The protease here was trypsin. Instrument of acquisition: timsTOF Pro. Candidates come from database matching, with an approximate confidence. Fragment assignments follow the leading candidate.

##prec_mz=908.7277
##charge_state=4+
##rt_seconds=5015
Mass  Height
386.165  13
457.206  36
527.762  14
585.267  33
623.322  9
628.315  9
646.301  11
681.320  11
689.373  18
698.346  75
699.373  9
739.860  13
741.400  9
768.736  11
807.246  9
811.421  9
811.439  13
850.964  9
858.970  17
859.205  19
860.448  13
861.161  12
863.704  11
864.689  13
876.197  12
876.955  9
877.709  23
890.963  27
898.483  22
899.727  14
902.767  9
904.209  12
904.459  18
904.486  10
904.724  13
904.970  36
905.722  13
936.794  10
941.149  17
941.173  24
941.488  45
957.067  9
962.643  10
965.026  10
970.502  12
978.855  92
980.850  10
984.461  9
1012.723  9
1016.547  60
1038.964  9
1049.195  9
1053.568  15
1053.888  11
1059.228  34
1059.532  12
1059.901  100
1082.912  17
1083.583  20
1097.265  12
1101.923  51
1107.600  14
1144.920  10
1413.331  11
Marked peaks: b_5 = 386.165 | b_6 = 457.206 | b_7 = 585.267 | y_6 = 628.315 | b_8-NH3 = 681.320 | b_8 = 698.346 | y_7 = 741.400 | b_9 = 811.439 | y_33⁴⁺ = 890.963 | parent-H2O⁴⁺ = 904.209 | parent-NH3⁴⁺ = 904.459 | y_25³⁺ = 941.149 | y_25³⁺ 13C = 941.488 | y_26³⁺ = 978.855 | y_27³⁺ = 1016.547 | y_28³⁺ = 1059.228 | y_29³⁺ = 1082.912 | y_30³⁺ = 1101.923 | y_31³⁺ = 1144.920
Leading candidate: AGAEGAQIIENPILSNFKEGLSVLEYFISTHGAR, probability 90%
Modified residues: none; Formula: C163H255N43O51; Monoisotopic mass: 3630.8682 Da; Mass error: +3.7 ppm; Order not shown by the fragments: G2-A3, E10-F27, S29-R34